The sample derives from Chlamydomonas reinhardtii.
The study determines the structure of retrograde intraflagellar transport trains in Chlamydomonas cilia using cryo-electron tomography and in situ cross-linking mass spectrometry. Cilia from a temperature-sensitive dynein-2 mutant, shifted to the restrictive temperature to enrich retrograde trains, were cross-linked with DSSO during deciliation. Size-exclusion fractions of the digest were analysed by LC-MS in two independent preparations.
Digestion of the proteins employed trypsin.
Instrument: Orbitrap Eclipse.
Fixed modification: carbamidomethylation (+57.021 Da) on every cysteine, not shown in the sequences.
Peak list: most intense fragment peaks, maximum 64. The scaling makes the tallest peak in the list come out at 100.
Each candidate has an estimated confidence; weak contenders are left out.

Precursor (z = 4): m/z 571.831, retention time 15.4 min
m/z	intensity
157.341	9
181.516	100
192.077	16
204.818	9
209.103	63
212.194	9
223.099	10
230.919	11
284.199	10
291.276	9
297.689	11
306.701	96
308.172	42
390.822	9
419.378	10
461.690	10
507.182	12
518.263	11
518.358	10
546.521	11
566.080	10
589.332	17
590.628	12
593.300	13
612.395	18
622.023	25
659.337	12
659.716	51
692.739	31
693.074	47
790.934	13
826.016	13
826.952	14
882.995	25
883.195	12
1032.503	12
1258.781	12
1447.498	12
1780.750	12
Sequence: AHVIVIAATNRPNSIDPALRR
Match probability: 90%
Formula: C99H170N34O28
Calculated mass: 2283.2924 Da
Backbone bonds with an ion: 6 of 20
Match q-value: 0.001
Source protein: Uncharacterized protein (CHLRE_06g269950v5, A8HW56)
Position in protein: 346-366
Organism: Chlamydomonas reinhardtii
Measured neutral mass: 2283.295 Da
Residues whose order the peaks leave open: A1-H2, I6-A7, A8-D16, P17-R21
Fragment annotation: 306.701 -> y5++, 209.103 -> b2, 659.716 -> y18+++, 693.074 -> y19+++ isotope, 308.172 -> b3, 692.739 -> y19+++, 622.023 -> y17+++, 882.995 -> y16++, 612.395 -> y5, 790.934 -> y14++, 284.199 -> internal VIA